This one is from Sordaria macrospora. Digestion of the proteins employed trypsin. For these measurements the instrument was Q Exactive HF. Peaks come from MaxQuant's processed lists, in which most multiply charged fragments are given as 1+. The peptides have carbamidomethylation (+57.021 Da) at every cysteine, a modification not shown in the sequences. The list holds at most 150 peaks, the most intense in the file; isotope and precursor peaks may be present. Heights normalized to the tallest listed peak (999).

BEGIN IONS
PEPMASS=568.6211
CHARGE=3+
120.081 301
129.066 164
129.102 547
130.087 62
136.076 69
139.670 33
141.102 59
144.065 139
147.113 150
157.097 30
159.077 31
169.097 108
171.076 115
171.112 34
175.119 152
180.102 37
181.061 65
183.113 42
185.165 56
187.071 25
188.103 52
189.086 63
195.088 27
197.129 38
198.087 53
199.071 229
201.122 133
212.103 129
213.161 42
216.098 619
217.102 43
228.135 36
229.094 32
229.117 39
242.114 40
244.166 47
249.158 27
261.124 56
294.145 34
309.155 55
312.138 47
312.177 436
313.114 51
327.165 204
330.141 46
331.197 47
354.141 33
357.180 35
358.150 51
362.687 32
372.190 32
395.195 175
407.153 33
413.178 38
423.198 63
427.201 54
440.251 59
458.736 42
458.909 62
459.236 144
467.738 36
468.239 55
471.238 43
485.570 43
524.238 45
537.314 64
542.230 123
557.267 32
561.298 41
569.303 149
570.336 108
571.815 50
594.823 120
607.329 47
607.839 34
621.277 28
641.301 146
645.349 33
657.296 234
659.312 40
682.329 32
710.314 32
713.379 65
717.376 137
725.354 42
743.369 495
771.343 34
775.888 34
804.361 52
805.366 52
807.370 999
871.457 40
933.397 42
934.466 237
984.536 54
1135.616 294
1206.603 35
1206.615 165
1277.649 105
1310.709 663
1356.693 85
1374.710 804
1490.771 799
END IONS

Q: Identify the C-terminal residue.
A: Lysine, symbol K.

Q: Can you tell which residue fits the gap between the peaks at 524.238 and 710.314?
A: Observed difference: 186.076. Matching residue: tryptophan (W). Residue mass: 186.079.

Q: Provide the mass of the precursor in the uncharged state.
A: 1702.841 Da, from (m/z − 1.00728) × 3.

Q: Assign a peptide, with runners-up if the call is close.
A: TNNPASAIKPWETM(+15.99)K
Match confidence: 99%

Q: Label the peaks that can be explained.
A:
mz,ion
147.113,y1 +K
294.145,y2 +M(+15.99)
395.195,y3 +T
524.238,y4 +E
710.314,y5 +W
807.370,y6 +P
468.239,y7++ +K
1206.615,y10 +SAI
1277.649,y11 +A
1374.710,y12 +P
458.909,y12+++
216.098,b2 +TN
330.141,b3 +N
129.102,y1-H2O
130.087,y1-NH3
331.197,y3-CH4SO
743.369,y6-CH4SO
459.236,y7-H2O++
1310.709,y12-CH4SO
1356.693,y12-H2O
198.087,b2-H2O
199.071,b2-NH3
313.114,b3-NH3
188.103,a2
327.165,int(PASA)
440.251,int(PASAI)
217.102,b2 isotope